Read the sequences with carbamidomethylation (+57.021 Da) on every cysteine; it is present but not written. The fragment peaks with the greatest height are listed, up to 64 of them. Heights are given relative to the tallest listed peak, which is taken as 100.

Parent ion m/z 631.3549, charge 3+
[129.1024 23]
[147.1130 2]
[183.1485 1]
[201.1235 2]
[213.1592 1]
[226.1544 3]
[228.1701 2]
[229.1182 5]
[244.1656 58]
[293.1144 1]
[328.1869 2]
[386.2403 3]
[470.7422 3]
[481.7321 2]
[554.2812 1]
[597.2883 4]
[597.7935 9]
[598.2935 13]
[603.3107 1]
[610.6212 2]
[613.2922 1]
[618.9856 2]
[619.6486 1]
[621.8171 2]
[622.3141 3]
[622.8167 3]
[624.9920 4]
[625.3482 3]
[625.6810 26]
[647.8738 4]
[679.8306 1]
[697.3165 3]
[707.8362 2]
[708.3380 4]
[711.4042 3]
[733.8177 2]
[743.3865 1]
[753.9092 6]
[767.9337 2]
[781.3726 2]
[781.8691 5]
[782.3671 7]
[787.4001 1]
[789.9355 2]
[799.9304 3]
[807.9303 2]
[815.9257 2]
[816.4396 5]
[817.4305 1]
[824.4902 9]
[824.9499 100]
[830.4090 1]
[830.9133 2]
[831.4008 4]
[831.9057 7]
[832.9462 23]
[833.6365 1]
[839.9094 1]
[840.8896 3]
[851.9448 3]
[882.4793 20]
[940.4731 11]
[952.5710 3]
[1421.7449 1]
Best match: KVSAPDILKPLNQEDPK
Assignment confidence: near certain, 99%
Elemental formula: C84H142N22O27
Intensity explained: 72%
Bonds covered: 9 of 16
Observed mass: 1891.043 Da
Residues whose order the peaks leave open: S3-A4, P5-D6, P10-D15
Peak identities:
[129.1024 23] "y1-H2O"
[147.1130 2] "y1"
[183.1485 1] "unknown"
[201.1235 2] "DI-CO internal"
[213.1592 1] "unknown"
[226.1544 3] "y2-H2O"
[228.1701 2] "b2"
[229.1182 5] "DI internal"
[244.1656 58] "y2"
[293.1144 1] "unknown"
[328.1869 2] "unknown"
[386.2403 3] "b4"
[470.7422 3] "y8^2"
[481.7321 2] "unknown"
[554.2812 1] "unknown"
[597.2883 4] "unknown"
[597.7935 9] "unknown"
[598.2935 13] "unknown"
[603.3107 1] "unknown"
[610.6212 2] "unknown"
[613.2922 1] "unknown"
[618.9856 2] "unknown"
[619.6486 1] "unknown"
[621.8171 2] "unknown"
[622.3141 3] "unknown"
[622.8167 3] "unknown"
[624.9920 4] "unknown"
[625.3482 3] "precursor-H2O^3"
[625.6810 26] "precursor-NH3^3"
[647.8738 4] "y11^2"
[679.8306 1] "unknown"
[697.3165 3] "PLNQED internal"
[707.8362 2] "unknown"
[708.3380 4] "unknown"
[711.4042 3] "b7"
[733.8177 2] "unknown"
[743.3865 1] "unknown"
[753.9092 6] "y13^2"
[767.9337 2] "unknown"
[781.3726 2] "unknown"
[781.8691 5] "unknown"
[782.3671 7] "unknown"
[787.4001 1] "unknown"
[789.9355 2] "unknown"
[799.9304 3] "unknown"
[807.9303 2] "unknown"
[815.9257 2] "unknown"
[816.4396 5] "b15-NH3^2"
[817.4305 1] "unknown"
[824.4902 9] "b8"
[824.9499 100] "b15^2"
[830.4090 1] "unknown"
[830.9133 2] "unknown"
[831.4008 4] "unknown"
[831.9057 7] "unknown"
[832.9462 23] "y15^2"
[833.6365 1] "unknown"
[839.9094 1] "unknown"
[840.8896 3] "unknown"
[851.9448 3] "unknown"
[882.4793 20] "y16^2"
[940.4731 11] "y8"
[952.5710 3] "unknown"
[1421.7449 1] "unknown"

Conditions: Conditions of this sample: run type: standard. The fragments were produced by HCD. Source: synthetic peptides.